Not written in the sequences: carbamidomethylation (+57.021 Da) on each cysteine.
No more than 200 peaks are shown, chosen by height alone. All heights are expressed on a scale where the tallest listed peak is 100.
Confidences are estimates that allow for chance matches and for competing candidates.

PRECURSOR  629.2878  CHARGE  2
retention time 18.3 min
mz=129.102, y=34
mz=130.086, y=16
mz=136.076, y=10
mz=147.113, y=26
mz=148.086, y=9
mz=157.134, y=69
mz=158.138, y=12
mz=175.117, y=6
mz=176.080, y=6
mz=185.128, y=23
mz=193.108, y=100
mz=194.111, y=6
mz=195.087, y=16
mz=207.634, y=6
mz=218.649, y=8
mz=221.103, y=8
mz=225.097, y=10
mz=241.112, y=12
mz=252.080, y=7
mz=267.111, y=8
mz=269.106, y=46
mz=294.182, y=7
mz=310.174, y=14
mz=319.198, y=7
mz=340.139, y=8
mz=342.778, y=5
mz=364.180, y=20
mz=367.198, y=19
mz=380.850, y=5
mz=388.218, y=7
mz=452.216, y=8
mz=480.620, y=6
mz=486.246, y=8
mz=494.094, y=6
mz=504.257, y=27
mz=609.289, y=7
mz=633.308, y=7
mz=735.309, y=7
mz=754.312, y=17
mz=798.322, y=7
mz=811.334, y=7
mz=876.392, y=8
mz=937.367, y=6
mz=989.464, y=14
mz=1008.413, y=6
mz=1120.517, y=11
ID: HMLNEEHGYK [near certain]
PTMs: none; Cleavages seen: 8 of 9; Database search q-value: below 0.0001
Explained peaks: 147.113 [y1], 310.174 [y2], 367.198 [y3], 504.257 [y4], 633.308 [y5], 876.392 [y7], 989.464 [y8], 1120.517 [y9], 269.106 [b2], 754.312 [b6], 129.102 [y1-H2O], 130.086 [y1-NH3], 486.246 [y4-H2O], 364.180 [b3-H2O], 241.112 [a2], 136.076 [Imm-Y]

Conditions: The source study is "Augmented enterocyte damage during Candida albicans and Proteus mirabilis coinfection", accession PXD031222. Species listed for the study: Candida albicans and Proteus mirabilis HI4320. Recorded for this sample: strain: HI4320; medium: KBM cell culture medium; treatment: none (unconditioned medium); time: 5 h. Proteolysis: trypsin. Mass spectrometer: Q Exactive HF.